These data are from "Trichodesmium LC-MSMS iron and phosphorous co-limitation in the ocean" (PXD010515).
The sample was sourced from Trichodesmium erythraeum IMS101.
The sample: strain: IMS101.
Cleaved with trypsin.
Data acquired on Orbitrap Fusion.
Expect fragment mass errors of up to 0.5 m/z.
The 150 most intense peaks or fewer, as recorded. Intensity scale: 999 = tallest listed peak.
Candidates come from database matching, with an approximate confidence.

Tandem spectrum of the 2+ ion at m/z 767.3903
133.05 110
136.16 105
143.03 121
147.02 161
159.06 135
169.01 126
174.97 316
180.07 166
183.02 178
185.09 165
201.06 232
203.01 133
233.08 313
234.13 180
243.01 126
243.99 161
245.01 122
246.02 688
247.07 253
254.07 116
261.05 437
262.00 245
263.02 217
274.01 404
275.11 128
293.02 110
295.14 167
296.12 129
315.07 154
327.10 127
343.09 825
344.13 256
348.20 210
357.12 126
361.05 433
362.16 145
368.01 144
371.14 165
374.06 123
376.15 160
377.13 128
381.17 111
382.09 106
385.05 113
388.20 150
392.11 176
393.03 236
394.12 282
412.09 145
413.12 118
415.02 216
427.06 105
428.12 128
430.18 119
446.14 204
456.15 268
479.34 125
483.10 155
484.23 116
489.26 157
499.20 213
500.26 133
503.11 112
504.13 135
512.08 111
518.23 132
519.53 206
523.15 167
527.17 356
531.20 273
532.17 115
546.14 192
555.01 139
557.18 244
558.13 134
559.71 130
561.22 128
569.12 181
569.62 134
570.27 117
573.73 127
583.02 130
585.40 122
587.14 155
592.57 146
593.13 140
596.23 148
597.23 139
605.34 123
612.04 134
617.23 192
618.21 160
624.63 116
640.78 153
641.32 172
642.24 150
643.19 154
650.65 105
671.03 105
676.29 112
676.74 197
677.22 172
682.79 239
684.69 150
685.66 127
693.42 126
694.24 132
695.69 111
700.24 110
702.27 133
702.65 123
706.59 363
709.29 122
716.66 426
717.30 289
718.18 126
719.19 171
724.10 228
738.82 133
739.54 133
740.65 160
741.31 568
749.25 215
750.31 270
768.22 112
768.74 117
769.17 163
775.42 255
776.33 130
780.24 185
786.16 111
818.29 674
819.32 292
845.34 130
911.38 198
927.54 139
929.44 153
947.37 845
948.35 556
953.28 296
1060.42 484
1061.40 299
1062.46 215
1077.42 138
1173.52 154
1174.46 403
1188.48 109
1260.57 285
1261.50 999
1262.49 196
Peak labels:
* 947.37 = y8
* 343.09 = b3-H2O or y2-H2O
* 246.02 = a2
* 818.29 = y7
* 948.35 = y8 isotope
* 1060.42 = y9
* 361.05 = b3 or y2
* 274.01 = b2
* 174.97 = y1
* 1061.40 = y9 isotope
* 819.32 = y7 isotope
* 717.30 = y6
* 1260.57 = y11
* 531.20 = y4
* 456.15 = b4-H2O or y3-H2O
* 446.14 = a4
* 569.12 = b5-H2O
* 587.14 = b5
* 643.19 = y5-NH3
* 1173.52 = y10 or b11
* 159.06 = imm(W)
* 718.18 = y6 isotope
* 532.17 = y4 isotope
* 700.24 = y6-NH3
Ranking:
- C[Carbamidomethyl]LSLIETGEGLWR | 99%
Mods: carbamidomethylation on C1
Formula: C67H108N18O21S
Monoisotopic mass: 1532.7657 Da
Precursor mass error: +0.2 ppm
Cleavages seen: 7 of 12
Precursor neutral mass: 1532.766 Da
Order taken from the database: C1-L2, S3-L4, G8-E9, G10-W12